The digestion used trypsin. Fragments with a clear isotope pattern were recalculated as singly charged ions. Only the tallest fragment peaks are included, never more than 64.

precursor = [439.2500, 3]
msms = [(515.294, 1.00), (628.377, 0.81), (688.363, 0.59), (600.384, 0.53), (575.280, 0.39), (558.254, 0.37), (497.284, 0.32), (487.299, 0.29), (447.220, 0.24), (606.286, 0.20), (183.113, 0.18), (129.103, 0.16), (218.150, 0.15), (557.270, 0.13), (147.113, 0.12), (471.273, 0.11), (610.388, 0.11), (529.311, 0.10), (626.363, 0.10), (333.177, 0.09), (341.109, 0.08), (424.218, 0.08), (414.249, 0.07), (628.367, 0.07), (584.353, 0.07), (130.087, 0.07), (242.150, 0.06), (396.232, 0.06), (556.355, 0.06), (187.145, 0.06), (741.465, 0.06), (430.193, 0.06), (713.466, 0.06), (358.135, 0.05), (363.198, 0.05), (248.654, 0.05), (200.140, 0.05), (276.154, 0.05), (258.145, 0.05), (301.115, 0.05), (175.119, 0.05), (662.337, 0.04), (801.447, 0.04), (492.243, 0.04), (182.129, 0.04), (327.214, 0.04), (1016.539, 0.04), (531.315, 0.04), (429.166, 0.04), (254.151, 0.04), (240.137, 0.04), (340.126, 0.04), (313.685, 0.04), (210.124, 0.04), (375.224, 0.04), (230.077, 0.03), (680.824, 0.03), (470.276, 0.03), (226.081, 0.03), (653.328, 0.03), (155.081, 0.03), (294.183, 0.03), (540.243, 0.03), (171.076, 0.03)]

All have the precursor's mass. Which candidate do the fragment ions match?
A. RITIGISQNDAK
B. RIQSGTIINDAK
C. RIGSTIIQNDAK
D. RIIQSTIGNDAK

The answer is RIGSTIIQNDAK, option C. Matching the b and y ions to the spectrum gives 6 for A, 4 for B, 12 for C and 4 for D.

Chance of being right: 0.99
Assignments: 515.294: b5, 628.377: b6, 688.363: y6, 600.384: a6, 575.280: y5, 558.254: y5-NH3, 497.284: b5-H2O, 487.299: a5, 447.220: y4, 129.103: y1-H2O, 218.150: y2, 557.270: y5-H2O, 147.113: y1, 333.177: y3, 414.249: b4, 130.087: y1-NH3, 242.150: int. IQ, 396.232: b4-H2O, 741.465: b7, 430.193: y4-NH3, 713.466: a7, 358.135: int. QND, 200.140: y2-H2O, 258.145: int. IGS, 301.115: int. NDA, 801.447: y7, 327.214: b3, 230.077: int. ND